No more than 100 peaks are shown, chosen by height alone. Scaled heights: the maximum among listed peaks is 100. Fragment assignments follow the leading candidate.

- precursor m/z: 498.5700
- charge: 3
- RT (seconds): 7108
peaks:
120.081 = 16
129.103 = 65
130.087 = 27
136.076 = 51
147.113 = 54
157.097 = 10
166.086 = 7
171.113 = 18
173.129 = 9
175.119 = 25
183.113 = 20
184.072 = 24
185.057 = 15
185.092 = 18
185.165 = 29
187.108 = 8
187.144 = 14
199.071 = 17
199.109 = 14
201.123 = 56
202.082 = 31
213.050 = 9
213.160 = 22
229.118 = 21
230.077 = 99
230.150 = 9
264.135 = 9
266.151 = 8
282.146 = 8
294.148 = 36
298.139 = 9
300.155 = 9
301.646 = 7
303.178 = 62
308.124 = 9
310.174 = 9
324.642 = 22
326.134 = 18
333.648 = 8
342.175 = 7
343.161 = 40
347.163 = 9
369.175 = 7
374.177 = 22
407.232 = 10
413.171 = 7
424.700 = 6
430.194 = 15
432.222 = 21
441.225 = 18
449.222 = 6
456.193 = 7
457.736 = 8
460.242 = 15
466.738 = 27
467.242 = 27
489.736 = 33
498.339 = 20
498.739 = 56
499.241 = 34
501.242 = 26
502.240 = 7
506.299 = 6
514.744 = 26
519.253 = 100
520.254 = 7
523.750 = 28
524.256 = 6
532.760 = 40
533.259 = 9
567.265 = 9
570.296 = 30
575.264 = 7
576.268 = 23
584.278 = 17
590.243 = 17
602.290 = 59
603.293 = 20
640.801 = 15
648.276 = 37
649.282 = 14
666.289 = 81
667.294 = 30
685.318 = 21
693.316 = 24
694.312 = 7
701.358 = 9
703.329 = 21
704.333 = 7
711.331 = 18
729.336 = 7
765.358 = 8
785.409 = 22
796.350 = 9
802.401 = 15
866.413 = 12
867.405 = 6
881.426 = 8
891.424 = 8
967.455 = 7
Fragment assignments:
175.119 → y1
303.178 → y3
432.222 → y4
519.253 → y5
666.289 → y6
333.648 → y6^2
765.358 → y7
866.413 → y8
967.455 → y9
532.760 → y10^2
576.268 → y11^2
230.077 → b2
343.161 → b3
430.194 → b4
729.336 → b7
501.242 → y5-18
602.290 → y6-64
648.276 → y6-18
301.646 → y6-64^2
324.642 → y6-18^2
701.358 → y7-64
374.177 → y7-18^2
424.700 → y8-18^2
523.750 → y10-18^2
567.265 → y11-18^2
213.050 → b2-17
326.134 → b3-17
413.171 → b4-17
711.331 → b7-18
202.082 → a2
157.097 → SP-28 internal
171.113 → PT-28 internal
173.129 → LS-28 internal
183.113 → LS-18 internal
185.092 → SP internal
199.109 → PT internal
201.123 → LS internal
229.118 → DL internal
282.146 → PTT-18 internal
300.155 → PTT internal
520.254 → y5+i
524.256 → y10-18^2+i
533.259 → y10^2+i
603.293 → y6-64+i
649.282 → y6-18+i
667.294 → y6+i
Assignment: NDLSPTTVM(ox)SEGAR (0.99)
Formula: C59H100N18O25S
Theoretical neutral mass: 1492.6828 Da
Share of listed intensity explained: 53%
Cleavages seen: 11 of 13
From protein: Flavin reductase (NADPH) (BLVRB, P30043)
Species: Homo sapiens

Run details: Species sampled: Homo sapiens. Experimental condition: material: cord blood-derived erythroid cells; fraction: SCX fraction 1; method: Q Exactive, label-free. enzyme=trypsin. MS2 fragmentation method: HCD.